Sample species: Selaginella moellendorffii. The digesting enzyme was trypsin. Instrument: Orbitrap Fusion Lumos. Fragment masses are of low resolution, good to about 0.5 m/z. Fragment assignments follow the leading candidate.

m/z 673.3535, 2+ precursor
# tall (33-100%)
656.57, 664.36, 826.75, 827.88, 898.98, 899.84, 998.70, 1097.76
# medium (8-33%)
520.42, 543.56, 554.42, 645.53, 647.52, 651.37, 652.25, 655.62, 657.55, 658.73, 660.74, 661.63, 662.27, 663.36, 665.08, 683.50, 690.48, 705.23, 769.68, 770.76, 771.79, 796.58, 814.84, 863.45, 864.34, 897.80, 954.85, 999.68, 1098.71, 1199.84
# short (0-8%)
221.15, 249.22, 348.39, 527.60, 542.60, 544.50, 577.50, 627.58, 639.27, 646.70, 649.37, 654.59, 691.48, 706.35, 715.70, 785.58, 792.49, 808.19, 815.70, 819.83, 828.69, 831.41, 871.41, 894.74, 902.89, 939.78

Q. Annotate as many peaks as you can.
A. 656.57 y6, 769.68 y7 +L, 826.75 y8 +G, 954.85 y9 +Q, 520.42 b4, 577.50 b5 +G, 690.48 b6 +L, 1199.84 b11, 664.36 p-H2O²⁺, 657.55 y6+i, 691.48 b6+i

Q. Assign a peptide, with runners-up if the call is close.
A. FDEQGLPADLIK (95%)

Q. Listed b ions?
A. b4, b5, b6 and b11.

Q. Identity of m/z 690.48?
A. m/z 690.48 is labelled b6, which refers to the first 6 residues (FDEQGL), charge 1+.

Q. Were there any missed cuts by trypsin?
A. None present.

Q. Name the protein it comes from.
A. Lipoxygenase (SELMODRAFT_446635, D8ST62), residues 580 to 591; it is shared, with other genes numbering 5.